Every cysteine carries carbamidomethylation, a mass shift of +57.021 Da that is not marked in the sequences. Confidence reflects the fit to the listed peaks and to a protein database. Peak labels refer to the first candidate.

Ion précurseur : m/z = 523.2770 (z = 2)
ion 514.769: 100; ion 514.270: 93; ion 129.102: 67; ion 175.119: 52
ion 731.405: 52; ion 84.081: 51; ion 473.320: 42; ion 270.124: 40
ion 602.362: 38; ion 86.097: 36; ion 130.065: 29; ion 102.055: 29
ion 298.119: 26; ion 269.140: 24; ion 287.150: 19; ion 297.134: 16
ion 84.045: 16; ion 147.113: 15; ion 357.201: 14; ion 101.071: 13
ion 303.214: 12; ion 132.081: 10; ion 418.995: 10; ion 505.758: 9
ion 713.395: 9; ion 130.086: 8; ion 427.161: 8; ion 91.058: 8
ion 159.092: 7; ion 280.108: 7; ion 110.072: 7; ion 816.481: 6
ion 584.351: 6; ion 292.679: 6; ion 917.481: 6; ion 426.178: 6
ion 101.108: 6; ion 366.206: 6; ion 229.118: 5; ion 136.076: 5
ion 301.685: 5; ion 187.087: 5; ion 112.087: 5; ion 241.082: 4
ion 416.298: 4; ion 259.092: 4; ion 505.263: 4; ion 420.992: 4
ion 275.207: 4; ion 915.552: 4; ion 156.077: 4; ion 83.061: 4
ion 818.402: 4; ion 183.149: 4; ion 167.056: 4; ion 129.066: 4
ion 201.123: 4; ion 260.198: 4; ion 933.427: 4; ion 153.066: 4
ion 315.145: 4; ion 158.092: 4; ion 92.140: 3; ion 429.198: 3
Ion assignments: [(84.05, "Imm-E-H2O"), (84.08, "Imm-K-NH3"), (86.10, "Imm-L/I"), (101.07, "a1"), (101.11, "Imm-K"), (102.06, "Imm-E"), (112.09, "Imm-R-NH3"), (158.09, "y1-NH3"), (159.09, "Imm-W"), (175.12, "y1"), (241.08, "EE-H2O internal"), (259.09, "EE internal"), (287.15, "a2"), (292.68, "y5-H2O²⁺"), (297.13, "b2-H2O"), (298.12, "b2-NH3"), (301.69, "y5²⁺"), (303.21, "y2"), (315.15, "b2"), (357.20, "y6-H2O²⁺"), (366.21, "y6²⁺"), (416.30, "y3"), (426.18, "b3-H2O"), (427.16, "b3-NH3"), (429.20, "EEGL internal"), (473.32, "y4"), (514.27, "prec-H2O²⁺"), (514.77, "prec-H2O²⁺ iso1"), (584.35, "y5-H2O"), (602.36, "y5"), (713.40, "y6-H2O"), (731.41, "y6"), (917.48, "y7")]
Top hit: QWEEGLKR 99%
PTMs: none
Monoisotopic mass: 1044.5352 Da
Error: +4.0 ppm
Intensity explained: 69%
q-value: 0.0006
Protein match: Aminomethyltransferase (gcvT, A0A1H2VIG7)
Residues: 278-285
Organism: Tepidimicrobium xylanilyticum
Neutral mass: 1044.539 Da
Order not shown by the fragments: none

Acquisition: Conditions of this sample: organism: SEM1b microbial consortium (Ruminiclostridium thermocellum, Coprothermobacter proteolyticus, Methanothermobacter thermautotrophicus and others); material: cells from culture; medium: spruce cellulose medium; time: 38 h. Protease used: trypsin. Measured on Q Exactive (HCD).